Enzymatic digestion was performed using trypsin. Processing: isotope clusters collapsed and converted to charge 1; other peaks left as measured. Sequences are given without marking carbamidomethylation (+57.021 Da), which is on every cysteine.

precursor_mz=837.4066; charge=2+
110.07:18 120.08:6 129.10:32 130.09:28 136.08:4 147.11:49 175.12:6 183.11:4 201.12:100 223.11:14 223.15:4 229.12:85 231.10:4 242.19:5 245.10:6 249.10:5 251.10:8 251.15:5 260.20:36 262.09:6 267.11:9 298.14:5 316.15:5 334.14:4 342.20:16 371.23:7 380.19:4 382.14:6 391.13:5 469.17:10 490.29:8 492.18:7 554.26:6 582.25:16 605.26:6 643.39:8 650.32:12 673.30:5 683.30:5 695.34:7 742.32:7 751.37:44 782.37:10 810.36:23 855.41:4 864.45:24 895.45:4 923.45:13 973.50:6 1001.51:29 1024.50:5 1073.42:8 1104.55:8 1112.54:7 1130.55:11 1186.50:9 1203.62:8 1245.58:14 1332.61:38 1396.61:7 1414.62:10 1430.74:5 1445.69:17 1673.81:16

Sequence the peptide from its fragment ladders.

The precursor ion (m/z 837.4066, charge 2+) has a neutral mass of 1672.799 Da.

y series (read from the C-terminus; start 19.018, water plus a proton):
y1 147.11: +128.09 = K
y2 260.20: +113.09 = L/I
y4 490.29: +230.09 = a gap, perhaps E + T, or M + V
y5 650.32: +160.03 = C(+57.02)
y6 751.37: +101.05 = T
y7 864.45: +113.08 = L/I
y8 1001.51: +137.06 = H
y9 1130.55: +129.04 = E
y10 1245.58: +115.03 = D
y11 1332.61: +87.03 = S
y12 1445.69: +113.08 = L/I
Subtract the last y ion from the whole peptide (MH+): 228.12 = a gap, perhaps D + L/I, or E + V

b series (read from the N-terminus; start 1.007, a proton):
b2 229.12: +228.11 = a gap, perhaps D + L/I, or E + V, or M + P
b3 342.20: +113.08 = L/I
b ion 673.30: +331.10 = residues left unassigned
b ion 810.36: +137.06 = H
b ion 923.45: +113.09 = L/I
b ion 1024.50: +101.05 = T
b ion 1414.62: +390.12 = residues left unassigned
From the end of the b ladder to the whole peptide (MH+, less water): 241.18 = a gap, perhaps K + L/I

Sequence with mass gaps: [gap 228.11]LSDEHLTC[gap 230.09]LK. Each L may be isoleucine.

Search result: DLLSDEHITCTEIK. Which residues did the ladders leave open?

228.11 = DL (calculated 228.111)
230.09 = TE (calculated 230.090)
The peptide's calculated mass is 1672.798 Da.

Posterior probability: 99%
Peak identities: 110.07 [imm. H] | 129.10 [y1-H2O] | 130.09 [y1-NH3] | 147.11 [y1] | 201.12 [a2] | 223.15 [internal-HI-CO] | 229.12 [b2] | 231.10 [internal-TE] | 242.19 [y2-H2O] | 249.10 [internal-EH-H2O] | 251.15 [internal-HI] | 260.20 [y2] | 262.09 [internal-TC] | 267.11 [internal-EH] | 298.14 [internal-LSD-H2O] | 316.15 [internal-LSD] | 342.20 [b3] | 371.23 [y3-H2O] | 380.19 [internal-EHI] | 382.14 [internal-DEH] | 391.13 [internal-CTE] | 469.17 [internal-SDEH] | 490.29 [y4] | 492.18 [internal-TCTE] | 650.32 [y5] | 673.30 [b6] | 751.37 [y6] | 782.37 [a7] | 810.36 [b7] | 864.45 [y7] | 895.45 [a8] | 923.45 [b8] | 1001.51 [y8] | 1024.50 [b9] | 1112.54 [y9-H2O] | 1130.55 [y9] | 1245.58 [y10] | 1332.61 [y11] | 1396.61 [b12-H2O] | 1414.62 [b12] | 1445.69 [y12] | 1673.81 [precursor]